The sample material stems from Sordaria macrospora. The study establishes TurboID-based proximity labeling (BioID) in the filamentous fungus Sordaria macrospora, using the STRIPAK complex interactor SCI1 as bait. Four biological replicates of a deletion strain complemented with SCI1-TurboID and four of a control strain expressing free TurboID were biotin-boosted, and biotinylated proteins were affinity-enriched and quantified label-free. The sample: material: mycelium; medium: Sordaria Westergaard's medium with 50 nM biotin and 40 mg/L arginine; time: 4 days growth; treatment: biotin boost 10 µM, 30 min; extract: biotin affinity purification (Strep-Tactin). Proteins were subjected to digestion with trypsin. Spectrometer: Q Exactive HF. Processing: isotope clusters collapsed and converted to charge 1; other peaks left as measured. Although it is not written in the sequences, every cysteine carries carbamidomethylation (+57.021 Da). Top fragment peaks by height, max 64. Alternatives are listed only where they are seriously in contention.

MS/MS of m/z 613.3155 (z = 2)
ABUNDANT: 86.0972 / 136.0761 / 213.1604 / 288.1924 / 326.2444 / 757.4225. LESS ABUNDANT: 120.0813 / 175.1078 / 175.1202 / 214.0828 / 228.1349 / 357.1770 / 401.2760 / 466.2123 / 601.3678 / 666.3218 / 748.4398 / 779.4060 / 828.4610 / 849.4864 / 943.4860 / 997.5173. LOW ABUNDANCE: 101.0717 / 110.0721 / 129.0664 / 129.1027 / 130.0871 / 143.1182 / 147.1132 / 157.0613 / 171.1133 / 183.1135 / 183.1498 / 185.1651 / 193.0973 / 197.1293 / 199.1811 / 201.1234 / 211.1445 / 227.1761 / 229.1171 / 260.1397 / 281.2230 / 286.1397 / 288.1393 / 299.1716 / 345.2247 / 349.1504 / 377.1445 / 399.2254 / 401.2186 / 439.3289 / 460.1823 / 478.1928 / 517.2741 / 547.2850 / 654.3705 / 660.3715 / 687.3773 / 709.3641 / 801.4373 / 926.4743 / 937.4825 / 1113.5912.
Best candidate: (fo)-GAGYTFGAQVVK
Assignment confidence: 0.70
Assigned peaks: 147.1132 -> y1+, 601.3678 -> y6+, 748.4398 -> y7+, 849.4864 -> y8+, 157.0613 -> b2+, 214.0828 -> b3+, 377.1445 -> b4+, 478.1928 -> b5+, 129.1027 -> y1-H2O+, 130.0871 -> y1-NH3+, 460.1823 -> b5-H2O+, 129.0664 -> a2+, 349.1504 -> a4+, 299.1716 -> int. AQV, 101.0717 -> immonium Q, 120.0813 -> immonium F, 136.0761 -> immonium Y